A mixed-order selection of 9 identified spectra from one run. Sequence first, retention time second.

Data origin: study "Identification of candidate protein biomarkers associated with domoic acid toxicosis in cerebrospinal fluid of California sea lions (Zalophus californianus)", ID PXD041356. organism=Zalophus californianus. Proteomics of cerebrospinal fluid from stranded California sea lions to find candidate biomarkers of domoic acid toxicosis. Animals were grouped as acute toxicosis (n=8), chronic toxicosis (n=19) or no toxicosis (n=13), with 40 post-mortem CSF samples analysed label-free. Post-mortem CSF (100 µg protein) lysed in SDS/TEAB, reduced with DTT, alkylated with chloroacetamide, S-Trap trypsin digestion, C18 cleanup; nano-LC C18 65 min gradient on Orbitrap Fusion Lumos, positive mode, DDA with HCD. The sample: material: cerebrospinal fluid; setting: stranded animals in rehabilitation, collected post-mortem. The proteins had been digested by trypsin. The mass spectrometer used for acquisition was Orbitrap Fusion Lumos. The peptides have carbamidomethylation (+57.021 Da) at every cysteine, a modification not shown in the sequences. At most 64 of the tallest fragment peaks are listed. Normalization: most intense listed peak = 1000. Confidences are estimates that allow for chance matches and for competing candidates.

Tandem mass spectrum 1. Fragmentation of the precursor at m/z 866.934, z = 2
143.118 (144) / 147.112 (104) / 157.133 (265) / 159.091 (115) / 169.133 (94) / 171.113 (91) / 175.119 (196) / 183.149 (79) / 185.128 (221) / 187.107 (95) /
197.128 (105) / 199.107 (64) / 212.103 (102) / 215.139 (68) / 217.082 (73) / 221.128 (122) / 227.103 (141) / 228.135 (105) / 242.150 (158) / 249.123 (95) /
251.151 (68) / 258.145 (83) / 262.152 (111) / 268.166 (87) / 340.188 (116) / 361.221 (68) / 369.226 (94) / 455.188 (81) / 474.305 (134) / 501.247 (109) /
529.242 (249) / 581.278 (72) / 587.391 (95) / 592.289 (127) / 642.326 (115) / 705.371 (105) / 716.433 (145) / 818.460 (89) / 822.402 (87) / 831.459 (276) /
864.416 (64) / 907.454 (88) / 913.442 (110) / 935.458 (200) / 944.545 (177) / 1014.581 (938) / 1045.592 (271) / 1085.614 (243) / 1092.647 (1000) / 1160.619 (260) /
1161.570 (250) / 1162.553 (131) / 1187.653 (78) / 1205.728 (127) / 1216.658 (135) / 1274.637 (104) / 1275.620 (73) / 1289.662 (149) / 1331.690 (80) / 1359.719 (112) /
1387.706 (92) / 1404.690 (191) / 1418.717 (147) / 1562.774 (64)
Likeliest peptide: GLGTDEDTLDEILVSR 99%
Peak identities:
143.118	a2
171.113	b2
175.119	y1
228.135	b3
262.152	y2
361.221	y3
474.305	y4
587.391	y5
716.433	y6
831.459	y7
944.545	y8
1045.592	y9
1160.619	y10
1289.662	y11
1404.690	y12
Recorded at 69.6 min

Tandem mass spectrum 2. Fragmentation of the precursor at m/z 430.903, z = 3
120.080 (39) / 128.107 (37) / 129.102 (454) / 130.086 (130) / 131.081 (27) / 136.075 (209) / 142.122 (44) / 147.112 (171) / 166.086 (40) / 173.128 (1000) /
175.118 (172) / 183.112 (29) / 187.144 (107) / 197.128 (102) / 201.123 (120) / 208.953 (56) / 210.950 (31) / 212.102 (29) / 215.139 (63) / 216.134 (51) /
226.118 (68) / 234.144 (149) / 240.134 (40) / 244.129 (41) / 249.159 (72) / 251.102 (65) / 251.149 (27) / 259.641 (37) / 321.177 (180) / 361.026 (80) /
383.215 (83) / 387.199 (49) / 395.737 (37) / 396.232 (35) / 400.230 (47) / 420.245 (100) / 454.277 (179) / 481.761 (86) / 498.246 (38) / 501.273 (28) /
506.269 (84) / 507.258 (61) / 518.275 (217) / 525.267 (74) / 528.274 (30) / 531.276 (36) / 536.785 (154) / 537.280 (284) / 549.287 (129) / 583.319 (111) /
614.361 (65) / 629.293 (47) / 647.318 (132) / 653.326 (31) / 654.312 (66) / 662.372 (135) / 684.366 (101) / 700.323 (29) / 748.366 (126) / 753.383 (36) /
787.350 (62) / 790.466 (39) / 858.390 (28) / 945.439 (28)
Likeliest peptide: SLQGDKLEVSSK 99%
Peak identities:
129.102	y1-H2O
130.086	y1-NH3
147.112	y1
173.128	a2
183.112	b2-H2O
201.123	b2
216.134	y2-H2O
234.144	y2
244.129	int DK
321.177	y3
395.737	y7²⁺
420.245	y4
481.761	y9²⁺
531.276	y5-H2O
536.785	y10-H2O²⁺
537.280	y10-NH3²⁺
549.287	y5
662.372	y6
790.466	y7
Likely interfering peptide: YLASASAMDHAR/3 at m/z 431.54, with y1 175.118, y3 383.215, y6 700.323, y7 787.350, y8 858.390
Recorded at 29.7 min

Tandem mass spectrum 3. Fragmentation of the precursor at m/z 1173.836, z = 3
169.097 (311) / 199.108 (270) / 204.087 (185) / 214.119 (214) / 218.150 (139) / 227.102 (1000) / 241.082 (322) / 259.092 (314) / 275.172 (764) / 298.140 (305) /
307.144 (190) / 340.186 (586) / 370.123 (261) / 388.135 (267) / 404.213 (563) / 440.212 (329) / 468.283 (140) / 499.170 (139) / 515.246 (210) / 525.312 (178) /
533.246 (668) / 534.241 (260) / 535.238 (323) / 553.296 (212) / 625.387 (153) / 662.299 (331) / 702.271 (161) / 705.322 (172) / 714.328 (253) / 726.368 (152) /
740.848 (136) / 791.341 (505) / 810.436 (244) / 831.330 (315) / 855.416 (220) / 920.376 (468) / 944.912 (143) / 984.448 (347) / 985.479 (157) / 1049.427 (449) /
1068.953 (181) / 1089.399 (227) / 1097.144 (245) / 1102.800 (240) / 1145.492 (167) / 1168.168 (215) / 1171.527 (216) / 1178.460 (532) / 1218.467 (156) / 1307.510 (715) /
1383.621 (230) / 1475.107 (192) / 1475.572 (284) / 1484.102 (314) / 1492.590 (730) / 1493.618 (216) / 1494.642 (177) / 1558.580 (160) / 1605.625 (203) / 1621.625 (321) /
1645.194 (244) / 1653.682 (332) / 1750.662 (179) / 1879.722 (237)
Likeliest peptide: AAAPELKEEEEGEKEEEEGQEEEEEEEEGAK 99%
Peak identities:
169.097	int AP
199.108	int PE-CO
214.119	b3
218.150	y2
227.102	int PE
241.082	int EE-H2O
259.092	int EE
275.172	y3
298.140	int APE
340.186	int PEL
370.123	int EEE-H2O
388.135	int EEE
404.213	y4
440.212	b5
468.283	int PELK
515.246	y5-H2O
553.296	b6
662.299	y6
726.368	int PELKEE
791.341	y7
810.436	b8
920.376	y8
1049.427	y9
1102.800	y28³⁺
1168.168	p-NH3³⁺
1171.527	b21²⁺
1178.460	y10
1307.510	y11
1383.621	b13
1475.107	y25-H2O²⁺
1475.572	y13-NH3
1484.102	y25²⁺
1492.590	y13
1621.625	y14
1645.194	y28-NH3²⁺
1653.682	y28²⁺
1750.662	y15
1879.722	y16
Recorded at 41.4 min

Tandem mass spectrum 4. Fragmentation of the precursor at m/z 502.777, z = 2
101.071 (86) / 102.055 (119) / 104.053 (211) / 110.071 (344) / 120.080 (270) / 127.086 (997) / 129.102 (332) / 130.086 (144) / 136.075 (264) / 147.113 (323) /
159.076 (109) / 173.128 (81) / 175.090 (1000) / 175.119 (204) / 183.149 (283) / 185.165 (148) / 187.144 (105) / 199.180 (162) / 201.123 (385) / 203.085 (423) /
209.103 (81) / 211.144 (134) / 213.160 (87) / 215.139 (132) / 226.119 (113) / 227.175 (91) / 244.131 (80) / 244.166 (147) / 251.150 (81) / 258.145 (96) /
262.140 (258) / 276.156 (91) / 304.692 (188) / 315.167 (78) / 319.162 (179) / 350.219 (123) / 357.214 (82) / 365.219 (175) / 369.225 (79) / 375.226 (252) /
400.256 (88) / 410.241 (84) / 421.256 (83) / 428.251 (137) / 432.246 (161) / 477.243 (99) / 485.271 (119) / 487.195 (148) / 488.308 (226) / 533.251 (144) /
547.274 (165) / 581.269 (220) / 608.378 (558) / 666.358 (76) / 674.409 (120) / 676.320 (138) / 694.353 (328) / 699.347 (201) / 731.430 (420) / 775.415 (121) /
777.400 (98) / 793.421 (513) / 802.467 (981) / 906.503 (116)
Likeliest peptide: AMAGSVLLDK 99%
Peak identities:
104.053	imm M
129.102	y1-H2O
130.086	y1-NH3
147.113	y1
175.090	a2
203.085	b2
244.131	y2-H2O
262.140	y2
315.167	int AGSV
357.214	y3-H2O
375.226	y3
488.308	y4
674.409	y6
731.430	y7
802.467	y8
Likely interfering peptide: IVHAYDMEDLGDK/3 at m/z 502.57, with b2 213.160, y3 319.162, b3 350.219, b4 421.256, y4 432.246, y5 547.274, b6 699.347
Recorded at 43.8 min

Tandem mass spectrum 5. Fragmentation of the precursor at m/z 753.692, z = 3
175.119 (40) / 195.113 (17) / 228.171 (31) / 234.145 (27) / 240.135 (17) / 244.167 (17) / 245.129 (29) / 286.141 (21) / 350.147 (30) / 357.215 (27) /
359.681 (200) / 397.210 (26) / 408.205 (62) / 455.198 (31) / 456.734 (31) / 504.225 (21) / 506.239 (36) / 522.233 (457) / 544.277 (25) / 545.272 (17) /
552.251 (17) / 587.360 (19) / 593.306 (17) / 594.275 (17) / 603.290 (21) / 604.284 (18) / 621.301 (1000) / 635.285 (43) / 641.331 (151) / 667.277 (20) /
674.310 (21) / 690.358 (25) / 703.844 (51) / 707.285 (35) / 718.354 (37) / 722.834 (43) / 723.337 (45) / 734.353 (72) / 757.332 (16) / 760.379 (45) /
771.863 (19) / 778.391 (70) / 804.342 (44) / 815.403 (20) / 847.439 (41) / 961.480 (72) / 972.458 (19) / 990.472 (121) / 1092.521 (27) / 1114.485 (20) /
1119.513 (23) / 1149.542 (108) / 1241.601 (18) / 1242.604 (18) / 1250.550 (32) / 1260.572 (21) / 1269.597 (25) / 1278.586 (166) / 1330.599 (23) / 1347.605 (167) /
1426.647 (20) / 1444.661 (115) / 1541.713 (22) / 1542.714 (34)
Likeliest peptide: RSYDVPPPPMEPDHPFYSK 99%
Peak identities:
195.113	int PP
234.145	y2
245.129	int PF
350.147	int PDH
359.681	b6²⁺
397.210	y3
408.205	b7²⁺
455.198	int PPME
456.734	b8²⁺
504.225	b4-H2O
522.233	b4
544.277	y4
552.251	int PPPME
593.306	a5
603.290	b5-H2O
621.301	b5
641.331	y5
667.277	int PPMEPD
674.310	y11²⁺
690.358	a6
707.285	int PMEPDH
718.354	b6
722.834	y12²⁺
723.337	y12²⁺+i
757.332	int PDHPFY
760.379	y6-H2O
778.391	y6
815.403	b7
972.458	y8-H2O
990.472	y8
1119.513	y9
1241.601	a11
1242.604	a11+i
1250.550	y10
1269.597	b11
1347.605	y11
1426.647	y12-H2O
1444.661	y12
1541.713	y13
1542.714	y13+i
Likely interfering peptide: VKEGMNIVEAMER/2 at m/z 753.38, with y1 175.119, b2 228.171, b3 357.215, y4 506.239, b5 545.272, y5 635.285, y6 734.353, y7 847.439, y8 961.480, y9 1092.521, y10 1149.542, y11 1278.586
Recorded at 49.1 min

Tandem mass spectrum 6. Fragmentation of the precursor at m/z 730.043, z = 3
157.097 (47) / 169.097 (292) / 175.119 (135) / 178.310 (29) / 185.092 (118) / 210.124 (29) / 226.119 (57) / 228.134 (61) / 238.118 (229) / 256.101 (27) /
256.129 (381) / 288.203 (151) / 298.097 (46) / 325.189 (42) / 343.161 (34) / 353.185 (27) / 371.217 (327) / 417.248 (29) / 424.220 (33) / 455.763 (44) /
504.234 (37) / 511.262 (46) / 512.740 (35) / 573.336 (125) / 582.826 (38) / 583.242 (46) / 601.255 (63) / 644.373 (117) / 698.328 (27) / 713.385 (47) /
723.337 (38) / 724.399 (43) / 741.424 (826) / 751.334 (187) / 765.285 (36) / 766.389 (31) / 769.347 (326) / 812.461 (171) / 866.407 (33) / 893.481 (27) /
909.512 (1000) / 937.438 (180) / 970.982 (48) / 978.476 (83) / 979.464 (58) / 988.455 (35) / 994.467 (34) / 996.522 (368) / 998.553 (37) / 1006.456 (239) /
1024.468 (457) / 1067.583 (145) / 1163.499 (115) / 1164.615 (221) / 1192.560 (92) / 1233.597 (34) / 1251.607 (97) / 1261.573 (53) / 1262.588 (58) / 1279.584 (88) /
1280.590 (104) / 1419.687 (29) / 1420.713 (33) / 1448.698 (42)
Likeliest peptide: EEGREPAPASPASPAPAGVEIR 99%
Peak identities:
157.097	int GV
169.097	int PA
175.119	y1
185.092	int SP
226.119	int PAG
228.134	int AGV
238.118	int PAS-H2O
256.129	int PAS
288.203	y2
325.189	int PAGV
343.161	int SPAS
353.185	int PASP
371.217	y7²⁺
417.248	y3
424.220	int PAPAS
512.740	b10²⁺
573.336	y5
582.826	y12²⁺
583.242	b5-H2O
601.255	b5
644.373	y6
724.399	y7-NH3
741.424	y7
751.334	b7-H2O
769.347	b7
812.461	y8
866.407	b8
909.512	y9
937.438	b9
1006.456	b10-H2O
1024.468	b10
1067.583	y11
1192.560	b12
1261.573	b13-H2O
1279.584	b13
1280.590	b13+i
Recorded at 41.8 min

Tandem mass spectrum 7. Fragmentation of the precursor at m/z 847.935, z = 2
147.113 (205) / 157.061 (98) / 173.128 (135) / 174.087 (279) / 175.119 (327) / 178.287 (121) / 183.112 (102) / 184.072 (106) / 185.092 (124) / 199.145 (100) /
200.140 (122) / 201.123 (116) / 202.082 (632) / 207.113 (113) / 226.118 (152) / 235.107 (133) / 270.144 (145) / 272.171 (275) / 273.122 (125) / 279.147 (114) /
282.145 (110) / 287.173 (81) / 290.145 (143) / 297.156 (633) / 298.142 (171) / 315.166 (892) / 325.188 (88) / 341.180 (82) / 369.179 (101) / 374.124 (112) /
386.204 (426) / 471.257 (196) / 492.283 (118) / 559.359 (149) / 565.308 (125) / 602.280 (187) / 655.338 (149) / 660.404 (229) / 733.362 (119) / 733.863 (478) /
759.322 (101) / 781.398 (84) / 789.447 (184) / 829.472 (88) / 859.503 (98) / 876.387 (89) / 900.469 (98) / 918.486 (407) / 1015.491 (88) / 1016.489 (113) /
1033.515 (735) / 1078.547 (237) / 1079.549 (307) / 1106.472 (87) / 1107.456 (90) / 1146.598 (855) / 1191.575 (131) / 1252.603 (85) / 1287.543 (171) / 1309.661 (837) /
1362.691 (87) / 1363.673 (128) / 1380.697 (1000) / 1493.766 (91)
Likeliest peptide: NSIAYLDEETGNLKK 99%
Peak identities:
147.113	y1
173.128	int SI-CO
174.087	a2
183.112	int SI-H2O
184.072	b2-H2O
201.123	int SI
202.082	b2
207.113	int AY-CO
235.107	int AY
273.122	int TGN
287.173	a3
297.156	b3-H2O
298.142	b3-NH3
315.166	b3
369.179	b4-NH3
386.204	b4
559.359	y5
655.338	y11²⁺
660.404	y6
789.447	y7
900.469	y8-H2O
918.486	y8
1016.489	y9-NH3
1033.515	y9
1146.598	y10
1309.661	y11
1362.691	y12-H2O
1363.673	y12-NH3
1380.697	y12
Recorded at 44.8 min

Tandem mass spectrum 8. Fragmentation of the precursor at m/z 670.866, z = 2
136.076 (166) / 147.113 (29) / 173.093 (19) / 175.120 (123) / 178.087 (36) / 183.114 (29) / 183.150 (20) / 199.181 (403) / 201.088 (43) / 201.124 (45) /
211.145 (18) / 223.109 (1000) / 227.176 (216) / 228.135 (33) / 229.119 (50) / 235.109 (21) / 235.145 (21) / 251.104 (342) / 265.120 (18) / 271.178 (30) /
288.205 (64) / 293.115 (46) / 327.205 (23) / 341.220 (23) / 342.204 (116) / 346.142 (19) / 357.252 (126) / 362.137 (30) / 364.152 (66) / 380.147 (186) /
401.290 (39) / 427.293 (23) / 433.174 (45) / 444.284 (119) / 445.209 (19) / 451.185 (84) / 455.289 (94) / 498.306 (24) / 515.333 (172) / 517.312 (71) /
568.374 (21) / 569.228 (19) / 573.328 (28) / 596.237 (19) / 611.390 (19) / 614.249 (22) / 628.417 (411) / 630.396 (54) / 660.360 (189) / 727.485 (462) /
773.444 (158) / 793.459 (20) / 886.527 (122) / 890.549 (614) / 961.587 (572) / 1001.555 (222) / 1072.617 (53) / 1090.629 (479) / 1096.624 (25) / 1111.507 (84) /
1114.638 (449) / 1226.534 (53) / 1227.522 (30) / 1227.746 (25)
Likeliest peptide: SYEAYVLNILR 99%
Peak identities:
136.076	imm Y
173.093	int EA-CO
175.120	y1
201.088	int EA
223.109	a2
228.135	int LN
235.109	int AY
251.104	b2
265.120	int YE-CO
271.178	y2-NH3
288.205	y2
293.115	int YE
327.205	int VLN
341.220	int LNI
346.142	int YEA-H2O
362.137	b3-H2O
364.152	int YEA
380.147	b3
401.290	y3
433.174	b4-H2O
451.185	b4
498.306	y4-NH3
515.333	y4
596.237	b5-H2O
611.390	y5-NH3
614.249	b5
628.417	y5
727.485	y6
890.549	y7
961.587	y8
1072.617	y9-H2O
1090.629	y9
Likely interfering peptide: IILDLISESPIK/2 at m/z 670.91, with y1 147.113, b2 227.176, y3 357.252, y4 444.284, b4 455.289, b5 568.374, y5 573.328, y6 660.360, y7 773.444, y8 886.527, y9 1001.555, y10 1114.638
Recorded at 71.0 min

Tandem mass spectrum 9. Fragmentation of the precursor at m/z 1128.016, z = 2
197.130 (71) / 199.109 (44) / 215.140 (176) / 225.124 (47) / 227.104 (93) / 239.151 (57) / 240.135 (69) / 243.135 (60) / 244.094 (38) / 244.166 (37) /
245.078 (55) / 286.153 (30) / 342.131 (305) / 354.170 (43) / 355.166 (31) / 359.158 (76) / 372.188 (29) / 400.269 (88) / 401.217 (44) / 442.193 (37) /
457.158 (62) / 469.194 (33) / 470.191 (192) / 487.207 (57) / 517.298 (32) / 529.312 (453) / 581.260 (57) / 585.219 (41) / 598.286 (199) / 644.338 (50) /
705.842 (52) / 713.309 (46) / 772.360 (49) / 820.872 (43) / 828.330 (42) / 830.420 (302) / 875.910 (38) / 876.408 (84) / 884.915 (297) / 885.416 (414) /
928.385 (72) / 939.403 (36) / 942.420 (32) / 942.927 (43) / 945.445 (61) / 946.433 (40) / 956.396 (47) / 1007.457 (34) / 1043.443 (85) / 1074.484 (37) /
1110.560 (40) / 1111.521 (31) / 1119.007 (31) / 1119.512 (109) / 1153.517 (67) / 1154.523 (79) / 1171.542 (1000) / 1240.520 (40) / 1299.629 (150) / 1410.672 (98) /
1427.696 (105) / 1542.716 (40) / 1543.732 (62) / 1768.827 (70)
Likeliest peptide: EIEDPEDQKPEDWDERPK 99%
Peak identities:
199.109	int PE-CO
215.140	a2
225.124	b2-H2O
227.104	int PE
243.135	b2
244.094	int DQ
244.166	y2
245.078	int ED
286.153	int ER
342.131	int EDP
354.170	b3-H2O
372.188	int DQK
400.269	y3
457.158	int DPED
469.194	b4-H2O
470.191	int PEDQ
487.207	b4
529.312	y4
598.286	int PEDQK
644.338	y5
705.842	y11-NH3²⁺
713.309	b6
828.330	b7
830.420	y6
875.910	y14-H2O²⁺
876.408	y14-NH3²⁺
884.915	y14²⁺
885.416	y14²⁺+i
928.385	b15²⁺
942.420	y15²⁺
942.927	y15²⁺+i
945.445	y7
956.396	b8
1074.484	y8
1119.007	p-H2O²⁺
1119.512	p-NH3²⁺
1154.523	y9-NH3
1171.542	y9
1299.629	y10
1410.672	y11-NH3
1427.696	y11
1542.716	y12
1543.732	y12+i
1768.827	y14
Recorded at 40.0 min